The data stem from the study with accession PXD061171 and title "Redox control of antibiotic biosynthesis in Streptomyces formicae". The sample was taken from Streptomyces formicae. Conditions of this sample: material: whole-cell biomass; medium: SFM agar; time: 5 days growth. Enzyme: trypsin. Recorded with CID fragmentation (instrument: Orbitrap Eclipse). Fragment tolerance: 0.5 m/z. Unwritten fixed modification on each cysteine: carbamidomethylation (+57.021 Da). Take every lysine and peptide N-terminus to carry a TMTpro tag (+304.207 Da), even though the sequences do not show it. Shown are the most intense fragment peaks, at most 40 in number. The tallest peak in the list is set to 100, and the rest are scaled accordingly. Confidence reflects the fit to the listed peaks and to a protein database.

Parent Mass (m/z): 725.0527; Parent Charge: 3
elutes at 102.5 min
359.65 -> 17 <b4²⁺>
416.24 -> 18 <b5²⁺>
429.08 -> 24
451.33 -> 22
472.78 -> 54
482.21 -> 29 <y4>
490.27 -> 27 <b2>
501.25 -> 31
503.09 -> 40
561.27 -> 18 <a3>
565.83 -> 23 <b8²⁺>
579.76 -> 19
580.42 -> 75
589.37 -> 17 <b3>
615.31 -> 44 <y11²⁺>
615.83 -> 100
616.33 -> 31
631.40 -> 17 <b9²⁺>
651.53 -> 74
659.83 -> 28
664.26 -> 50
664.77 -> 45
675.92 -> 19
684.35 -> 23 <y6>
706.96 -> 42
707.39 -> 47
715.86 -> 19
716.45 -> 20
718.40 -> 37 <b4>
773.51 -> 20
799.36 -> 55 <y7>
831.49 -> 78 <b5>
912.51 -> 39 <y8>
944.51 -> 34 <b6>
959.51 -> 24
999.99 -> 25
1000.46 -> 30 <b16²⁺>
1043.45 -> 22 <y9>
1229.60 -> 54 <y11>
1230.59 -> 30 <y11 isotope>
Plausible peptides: {"GQVELIGEMLDAMHAVR": 0.99}
Intensity explained: 43%
Bonds covered: 11 of 16
Source protein: DNA polymerase I (polA, A0A291Q672)
Residues: 107-123
Protein's organism: Streptomyces formicae
Neutral mass: 2172.136 Da
Order taken from the database: G1-Q2, G7-E8, A12-M13, H14-V16